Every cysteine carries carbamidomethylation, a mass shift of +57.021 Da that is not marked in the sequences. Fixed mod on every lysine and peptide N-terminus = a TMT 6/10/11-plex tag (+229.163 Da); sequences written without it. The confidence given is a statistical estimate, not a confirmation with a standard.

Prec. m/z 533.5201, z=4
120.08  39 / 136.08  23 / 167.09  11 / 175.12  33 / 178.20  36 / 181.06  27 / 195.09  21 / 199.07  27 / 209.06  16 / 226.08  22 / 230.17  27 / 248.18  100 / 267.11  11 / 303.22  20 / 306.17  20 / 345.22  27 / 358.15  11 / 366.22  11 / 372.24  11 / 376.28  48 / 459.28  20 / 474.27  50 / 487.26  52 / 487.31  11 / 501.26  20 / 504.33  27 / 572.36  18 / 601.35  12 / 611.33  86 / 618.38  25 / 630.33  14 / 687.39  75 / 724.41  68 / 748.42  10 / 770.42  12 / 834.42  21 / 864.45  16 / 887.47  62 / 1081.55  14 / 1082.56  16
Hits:
1. ENPTTFMGHYLHEVAR (confidence 90%)
Elemental formula: C92[13C]4H144N25[15N]O27S
Cleavages seen: 7 of 15
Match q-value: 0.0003
Source protein: Albumin (Alb, P07724)
Residues: 153-168
Protein's organism: Mus musculus
Neutral mass: 2130.051 Da
Order not shown by the fragments: E1-M7, G8-H9, V14-A15
Explained peaks: 120.08 = F immonium; 136.08 = Y immonium; 175.12 = y1; 230.17 = whole tag; 306.17 = y5²⁺; 345.22 = y3; 358.15 = GHY internal; 474.27 = y4; 611.33 = y5; 724.41 = y6; 887.47 = y7; 1081.55 = y9; 1082.56 = y9 isotope

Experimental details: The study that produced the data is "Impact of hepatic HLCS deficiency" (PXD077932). Material from Mus musculus was analysed. Recorded for this sample: run type: fraction series; material: liver; genotype: Hlcs floxed; time: 24 h fasted; tmt mix: eGFP-injected control and iCre-injected Hlcs liver knockout; fraction: 4. Peptides were produced with trypsin as the protease. Mass spectrometer Orbitrap Fusion Lumos, fragmentation HCD.